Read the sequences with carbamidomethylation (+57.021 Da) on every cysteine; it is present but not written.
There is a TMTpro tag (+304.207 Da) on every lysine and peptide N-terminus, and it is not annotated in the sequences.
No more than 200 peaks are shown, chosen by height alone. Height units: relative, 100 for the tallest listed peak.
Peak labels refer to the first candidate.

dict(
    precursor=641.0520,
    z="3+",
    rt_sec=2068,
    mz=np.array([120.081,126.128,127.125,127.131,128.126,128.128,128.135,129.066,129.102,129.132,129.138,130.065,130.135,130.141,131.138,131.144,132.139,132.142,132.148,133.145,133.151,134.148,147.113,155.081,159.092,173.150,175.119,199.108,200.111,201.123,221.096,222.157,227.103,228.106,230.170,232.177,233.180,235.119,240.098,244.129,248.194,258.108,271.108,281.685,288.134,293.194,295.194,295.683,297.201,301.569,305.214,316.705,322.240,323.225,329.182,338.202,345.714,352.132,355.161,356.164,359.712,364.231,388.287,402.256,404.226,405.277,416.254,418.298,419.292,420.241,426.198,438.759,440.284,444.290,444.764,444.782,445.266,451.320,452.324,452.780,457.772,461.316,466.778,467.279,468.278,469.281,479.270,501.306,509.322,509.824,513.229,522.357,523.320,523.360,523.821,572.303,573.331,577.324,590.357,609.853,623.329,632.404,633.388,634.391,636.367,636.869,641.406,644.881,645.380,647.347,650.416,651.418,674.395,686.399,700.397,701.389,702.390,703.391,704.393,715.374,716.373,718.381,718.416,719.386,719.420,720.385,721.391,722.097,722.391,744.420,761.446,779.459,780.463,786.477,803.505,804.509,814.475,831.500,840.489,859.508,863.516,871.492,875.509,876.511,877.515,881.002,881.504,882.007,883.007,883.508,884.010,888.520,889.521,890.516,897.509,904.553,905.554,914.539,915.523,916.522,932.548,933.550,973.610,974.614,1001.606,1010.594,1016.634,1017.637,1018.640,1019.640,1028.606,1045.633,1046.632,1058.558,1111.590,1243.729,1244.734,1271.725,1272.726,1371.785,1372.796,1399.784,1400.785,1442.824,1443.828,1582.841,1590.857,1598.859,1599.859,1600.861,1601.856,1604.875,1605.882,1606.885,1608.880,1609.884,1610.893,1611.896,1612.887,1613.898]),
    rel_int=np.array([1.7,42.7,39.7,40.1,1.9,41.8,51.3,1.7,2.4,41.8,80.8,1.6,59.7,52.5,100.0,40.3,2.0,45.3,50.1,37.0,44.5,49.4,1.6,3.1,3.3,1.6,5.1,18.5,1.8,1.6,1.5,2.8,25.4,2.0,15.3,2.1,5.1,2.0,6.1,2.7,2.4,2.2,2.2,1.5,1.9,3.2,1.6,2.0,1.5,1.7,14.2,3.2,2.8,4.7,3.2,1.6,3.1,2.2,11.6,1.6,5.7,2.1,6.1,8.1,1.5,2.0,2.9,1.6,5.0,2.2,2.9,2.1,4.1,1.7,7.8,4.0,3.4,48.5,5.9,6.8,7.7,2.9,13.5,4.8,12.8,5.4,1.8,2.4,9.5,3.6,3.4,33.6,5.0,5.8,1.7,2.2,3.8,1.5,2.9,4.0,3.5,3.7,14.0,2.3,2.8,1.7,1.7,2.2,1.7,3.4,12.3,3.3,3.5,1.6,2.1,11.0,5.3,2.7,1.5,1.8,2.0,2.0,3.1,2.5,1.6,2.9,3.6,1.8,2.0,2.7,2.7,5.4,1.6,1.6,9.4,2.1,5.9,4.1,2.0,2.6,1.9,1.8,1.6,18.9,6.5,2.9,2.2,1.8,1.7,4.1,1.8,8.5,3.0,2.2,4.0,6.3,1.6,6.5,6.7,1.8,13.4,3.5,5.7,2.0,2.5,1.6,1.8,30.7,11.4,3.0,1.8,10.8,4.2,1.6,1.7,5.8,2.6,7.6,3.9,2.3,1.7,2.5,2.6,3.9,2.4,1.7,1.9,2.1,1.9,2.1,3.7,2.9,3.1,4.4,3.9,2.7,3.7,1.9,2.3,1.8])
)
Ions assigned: 126.128 tag reporter; 127.125 tag reporter; 127.131 tag reporter; 128.126 tag reporter; 128.128 tag reporter; 128.135 tag reporter; 129.132 tag reporter; 129.138 tag reporter; 130.135 tag reporter; 130.141 tag reporter; 131.138 tag reporter; 131.144 tag reporter; 132.139 tag reporter; 132.142 tag reporter; 132.148 tag reporter; 133.145 tag reporter; 133.151 tag reporter; 134.148 tag reporter; 199.108 internal PE-CO; 200.111 internal PE-CO+i; 227.103 internal PE; 228.106 internal PE+i; 240.098 internal EQ-H2O; 258.108 internal EQ; 295.683 b2²⁺; 305.214 cleaved tag; 355.161 internal PEQ; 356.164 internal PEQ+i; 359.712 b3²⁺; 416.254 b4²⁺; 426.198 internal PEQA; 438.759 y5²⁺; 451.320 y1; 452.324 y1+i; 457.772 b5-H2O²⁺; 461.316 b1; 466.778 b5²⁺; 467.279 b5²⁺+i; 522.357 y2; 523.320 b6²⁺; 523.360 y2+i; 523.821 b6²⁺+i; 573.331 b2-NH3; 590.357 b2; 632.404 y3-H2O; 633.388 y3-NH3; 634.391 y3-NH3+i; 636.367 b8²⁺; 636.869 b8²⁺+i; 650.416 y3; 651.418 y3+i; 700.397 b9²⁺; 701.389 b3-NH3; 702.390 b3-NH3+i; 703.391 b3-NH3+2i; 704.393 b3-NH3+3i; 718.416 b3; 719.420 b3+i; 761.446 y4-H2O; 779.459 y4; 780.463 y4+i; 803.505 a4; 804.509 a4+i; 814.475 b4-NH3; 831.500 b4; 876.511 y5; 877.515 y5+i; 904.553 a5; 905.554 a5+i; 914.539 b5-H2O; 915.523 b5-NH3; 916.522 b5-NH3+i; 932.548 b5; 933.550 b5+i; 1017.637 a6; 1018.640 a6+i; 1019.640 a6+2i; 1028.606 b6-NH3; 1045.633 b6; 1046.632 b6+i; 1243.729 a8; 1244.734 a8+i; 1271.725 b8; 1272.726 b8+i; 1371.785 a9; 1372.796 a9+i; 1399.784 b9; 1400.785 b9+i; 1442.824 y10-H2O; 1443.828 y10-H2O+i
Proposed sequence: REQITLPEQAK (confident, 99%)
Modifications: only the fixed ones; Explained intensity: 80%; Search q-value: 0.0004; Precursor neutral mass: 1920.134 Da

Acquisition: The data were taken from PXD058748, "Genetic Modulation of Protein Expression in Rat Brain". Sample: Rattus norvegicus. Recorded for this sample: material: whole brain. Enzyme used for proteolysis: trypsin. Fragment spectra were generated by HCD and measured on Orbitrap Fusion.